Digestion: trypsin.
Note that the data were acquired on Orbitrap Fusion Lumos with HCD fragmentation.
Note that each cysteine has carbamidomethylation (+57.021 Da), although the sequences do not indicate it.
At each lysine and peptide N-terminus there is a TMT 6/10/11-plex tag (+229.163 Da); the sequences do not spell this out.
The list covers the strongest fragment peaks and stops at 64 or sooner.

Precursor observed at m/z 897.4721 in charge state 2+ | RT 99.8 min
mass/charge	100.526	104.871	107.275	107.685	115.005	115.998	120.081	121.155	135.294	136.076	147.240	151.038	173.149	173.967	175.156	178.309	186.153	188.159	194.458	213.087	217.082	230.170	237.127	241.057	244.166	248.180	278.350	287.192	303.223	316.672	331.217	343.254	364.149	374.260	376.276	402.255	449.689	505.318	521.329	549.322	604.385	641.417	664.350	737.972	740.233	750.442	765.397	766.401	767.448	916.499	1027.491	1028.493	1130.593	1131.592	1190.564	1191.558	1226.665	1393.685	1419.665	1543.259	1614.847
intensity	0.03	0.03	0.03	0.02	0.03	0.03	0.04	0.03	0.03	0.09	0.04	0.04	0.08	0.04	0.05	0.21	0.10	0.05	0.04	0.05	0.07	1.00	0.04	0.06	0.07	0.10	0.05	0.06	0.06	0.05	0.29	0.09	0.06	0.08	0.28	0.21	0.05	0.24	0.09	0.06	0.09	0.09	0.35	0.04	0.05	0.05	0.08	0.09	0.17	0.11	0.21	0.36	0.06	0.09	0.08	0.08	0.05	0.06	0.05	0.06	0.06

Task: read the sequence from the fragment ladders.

For the precursor at m/z 897.4721 in charge state 2+, the neutral mass is 1792.930 Da.

y fragments, read from the C-terminus, starting with one water and one proton (19.018):
y1 376.276: +357.258 = K(+229.16)
y2 505.318: +129.042 = E
y3 604.385: +99.067 = V
y4 767.448: +163.063 = Y
y 1130.593: +363.145 = a stretch of undetermined residues
Last y ion to MH+: 663.34 = a stretch of undetermined residues

b ladder (N-terminus first), start = proton (1.007):
b1 331.217: +330.210 = T with the terminal +229.16
b2 402.255: +71.038 = A
b3 549.322: +147.067 = F
b4 664.350: +115.028 = D
b5 765.397: +101.047 = T
b7 1027.491: +262.094 = a mass that would fit D + F, or M + M
b8 1190.564: +163.073 = Y
From the last b ion up to MH+ less water: 585.36 = a stretch of undetermined residues

So far the sequence reads TAFDT<262.094>YVEK, with masses in place of the unread parts.

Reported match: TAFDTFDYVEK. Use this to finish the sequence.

- FD: calculated 262.095, observed 262.094
Peptide mass: 1792.929 Da (calculated).

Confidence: 0.99
Identified fragments:
230.170	cleaved tag
664.350	b4
331.217	b1
376.276	y1
505.318	y2
1027.491	b7
402.255	b2
767.448	y4
521.329	a3
136.076	immonium Y
604.385	y3
1191.558	b8 M+1
374.260	a2
765.397	b5
1190.564	b8
364.149	FDT internal
549.322	b3
303.223	a1
1130.593	y7
120.081	immonium F